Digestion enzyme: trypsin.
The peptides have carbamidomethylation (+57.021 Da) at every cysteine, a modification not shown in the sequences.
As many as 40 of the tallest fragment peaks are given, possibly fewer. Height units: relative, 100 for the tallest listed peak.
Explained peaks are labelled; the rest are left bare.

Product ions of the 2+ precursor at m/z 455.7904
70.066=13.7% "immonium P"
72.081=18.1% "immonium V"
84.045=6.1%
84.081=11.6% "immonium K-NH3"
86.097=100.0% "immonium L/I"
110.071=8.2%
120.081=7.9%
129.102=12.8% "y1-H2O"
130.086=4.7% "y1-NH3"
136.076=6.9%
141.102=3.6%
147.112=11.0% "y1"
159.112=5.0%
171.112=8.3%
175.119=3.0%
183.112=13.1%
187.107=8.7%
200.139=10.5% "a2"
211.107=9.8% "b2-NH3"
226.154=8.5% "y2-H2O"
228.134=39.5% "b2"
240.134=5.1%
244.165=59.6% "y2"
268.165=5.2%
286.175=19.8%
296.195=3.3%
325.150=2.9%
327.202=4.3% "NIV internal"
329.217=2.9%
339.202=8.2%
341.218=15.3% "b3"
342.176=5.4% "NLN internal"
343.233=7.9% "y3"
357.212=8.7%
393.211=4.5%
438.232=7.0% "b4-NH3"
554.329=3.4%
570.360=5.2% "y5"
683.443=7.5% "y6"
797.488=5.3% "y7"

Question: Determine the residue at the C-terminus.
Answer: Lysine [K].

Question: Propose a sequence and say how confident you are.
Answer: {"LNLNIVPK": "99%"}

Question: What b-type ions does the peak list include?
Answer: b2 and b3.